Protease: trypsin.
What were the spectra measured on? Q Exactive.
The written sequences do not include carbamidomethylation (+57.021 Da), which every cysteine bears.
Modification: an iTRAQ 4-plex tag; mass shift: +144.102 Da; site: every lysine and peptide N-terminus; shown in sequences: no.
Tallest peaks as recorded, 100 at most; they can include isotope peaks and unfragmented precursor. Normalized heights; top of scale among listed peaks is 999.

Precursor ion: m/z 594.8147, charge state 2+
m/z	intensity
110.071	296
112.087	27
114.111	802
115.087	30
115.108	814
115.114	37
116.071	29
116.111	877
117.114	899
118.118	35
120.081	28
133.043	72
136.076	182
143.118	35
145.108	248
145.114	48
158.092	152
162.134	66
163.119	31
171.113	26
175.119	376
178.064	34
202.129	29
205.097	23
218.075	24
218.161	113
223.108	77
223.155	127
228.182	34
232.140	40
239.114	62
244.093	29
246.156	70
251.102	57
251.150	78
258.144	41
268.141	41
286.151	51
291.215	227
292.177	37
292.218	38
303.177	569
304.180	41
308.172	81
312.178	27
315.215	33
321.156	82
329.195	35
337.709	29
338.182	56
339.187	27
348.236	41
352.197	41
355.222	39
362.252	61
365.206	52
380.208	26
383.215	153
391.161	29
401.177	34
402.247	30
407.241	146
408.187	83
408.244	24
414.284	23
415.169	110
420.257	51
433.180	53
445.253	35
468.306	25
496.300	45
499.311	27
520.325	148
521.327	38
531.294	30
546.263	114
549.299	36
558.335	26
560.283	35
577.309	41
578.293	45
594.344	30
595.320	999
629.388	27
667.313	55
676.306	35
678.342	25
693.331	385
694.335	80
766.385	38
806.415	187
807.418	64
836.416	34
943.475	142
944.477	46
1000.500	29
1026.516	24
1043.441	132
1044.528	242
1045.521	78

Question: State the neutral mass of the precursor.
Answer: Neutral mass = 2 × (m/z − 1.00728) = 1187.615 Da.

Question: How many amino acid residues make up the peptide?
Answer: Residue count: 10.

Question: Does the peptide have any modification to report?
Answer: Modifications to report: none.

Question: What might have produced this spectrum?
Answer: THIFGADGAR - 0.99

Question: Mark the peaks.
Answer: tag reporter = 117.114, tag reporter = 116.111, tag reporter = 115.108, tag reporter = 114.111, y3 = 303.177, y7 = 693.331, y1 = 175.119, imm. H = 110.071, intact tag = 145.108, y8 = 806.415, b2 = 383.215, y1-NH3 = 158.092, b8 = 943.475, internal HI-CO = 223.155, y6 = 546.263, a1 = 218.161, y7 13C = 694.335, internal HI = 251.150, b1 = 246.156, y8 13C = 807.418, b2-H2O = 365.206, y3-NH3 = 286.151, b8 13C = 944.477, b3 = 496.300, y3 13C = 304.180, a2 = 355.222, tag reporter = 115.114, tag reporter 13C = 118.118, y7-NH3 = 676.306, y4-NH3 = 401.177, internal FGAD = 391.161, internal GAD = 244.093, imm. F = 120.081, imm. R-NH3 = 112.087, a3 = 468.306, internal FG = 205.097

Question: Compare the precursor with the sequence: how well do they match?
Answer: The theoretical value, m/z 594.8157, yields a relative error of -1.7 ppm.

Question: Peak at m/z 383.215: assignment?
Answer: m/z 383.215 = b2; the first 2 residues (TH), charge 1+.

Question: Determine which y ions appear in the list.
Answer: y1, y3, y6, y7 and y8.

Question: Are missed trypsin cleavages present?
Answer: Missed sites: 0.